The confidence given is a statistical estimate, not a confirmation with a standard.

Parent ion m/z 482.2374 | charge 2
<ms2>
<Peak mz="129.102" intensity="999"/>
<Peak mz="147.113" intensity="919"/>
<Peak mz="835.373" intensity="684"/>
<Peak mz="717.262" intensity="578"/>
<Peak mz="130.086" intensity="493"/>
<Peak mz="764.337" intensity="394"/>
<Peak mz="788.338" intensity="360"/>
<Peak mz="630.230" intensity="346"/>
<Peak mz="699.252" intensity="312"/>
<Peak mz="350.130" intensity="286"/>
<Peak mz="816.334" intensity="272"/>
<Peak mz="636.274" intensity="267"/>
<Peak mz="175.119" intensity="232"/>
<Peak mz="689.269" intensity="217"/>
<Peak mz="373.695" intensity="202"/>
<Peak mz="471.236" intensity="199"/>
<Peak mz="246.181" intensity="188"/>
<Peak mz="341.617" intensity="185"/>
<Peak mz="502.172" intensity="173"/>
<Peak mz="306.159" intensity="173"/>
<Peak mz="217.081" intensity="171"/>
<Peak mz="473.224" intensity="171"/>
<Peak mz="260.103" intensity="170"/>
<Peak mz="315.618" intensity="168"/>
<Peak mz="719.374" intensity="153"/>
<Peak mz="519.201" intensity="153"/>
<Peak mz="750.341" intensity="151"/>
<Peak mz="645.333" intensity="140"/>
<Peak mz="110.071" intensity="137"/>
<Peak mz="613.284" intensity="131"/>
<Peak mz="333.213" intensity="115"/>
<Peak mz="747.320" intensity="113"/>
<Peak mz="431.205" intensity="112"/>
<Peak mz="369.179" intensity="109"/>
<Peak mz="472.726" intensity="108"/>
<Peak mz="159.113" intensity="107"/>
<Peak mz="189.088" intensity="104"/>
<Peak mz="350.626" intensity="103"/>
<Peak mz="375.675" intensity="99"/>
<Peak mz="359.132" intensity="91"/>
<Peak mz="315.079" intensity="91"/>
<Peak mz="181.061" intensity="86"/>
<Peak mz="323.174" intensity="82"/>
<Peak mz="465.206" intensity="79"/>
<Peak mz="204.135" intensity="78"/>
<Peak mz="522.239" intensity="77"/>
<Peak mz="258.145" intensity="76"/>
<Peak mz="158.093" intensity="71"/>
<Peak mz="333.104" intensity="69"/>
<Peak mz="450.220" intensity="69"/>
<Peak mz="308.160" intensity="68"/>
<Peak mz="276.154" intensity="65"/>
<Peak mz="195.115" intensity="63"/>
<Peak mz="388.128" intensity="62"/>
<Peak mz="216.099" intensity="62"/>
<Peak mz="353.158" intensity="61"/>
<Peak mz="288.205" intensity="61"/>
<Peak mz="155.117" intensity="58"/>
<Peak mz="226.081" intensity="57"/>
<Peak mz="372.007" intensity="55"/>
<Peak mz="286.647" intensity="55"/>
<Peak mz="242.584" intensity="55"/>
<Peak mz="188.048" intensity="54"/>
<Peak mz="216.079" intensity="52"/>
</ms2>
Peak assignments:
  175.119 y1 +R
  306.159 y2 +M
  522.239 y4 +SE
  636.274 y5 +N
  764.337 y6 +Q
  835.373 y7 +A
  158.093 y1-NH3
Likeliest peptide: KAQNSEMR, 0.99
Formula: C37H66N14O14S
Calculated monoisotopic mass: 962.4604 Da
Intensity explained: 16%
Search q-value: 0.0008
From protein: Kinesin-like protein KIF2C (KIF2C, Q99661)
Organism: Homo sapiens
Observed mass: 962.460 Da
Probable co-eluting peptide: SQHYSSEK [z=2] - y1 147.113, b2 216.099, y2 276.154, b3 353.158, y4 450.220, y5 613.284, y6 750.341

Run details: Biological source: Homo sapiens. Experimental condition: strain: HEK293T; material: cells; genotype: control vector; treatment: control (empty vector); extract: anti-Flag immunoprecipitation. Protease: trypsin. How were the spectra acquired? On Orbitrap Fusion Lumos, using HCD.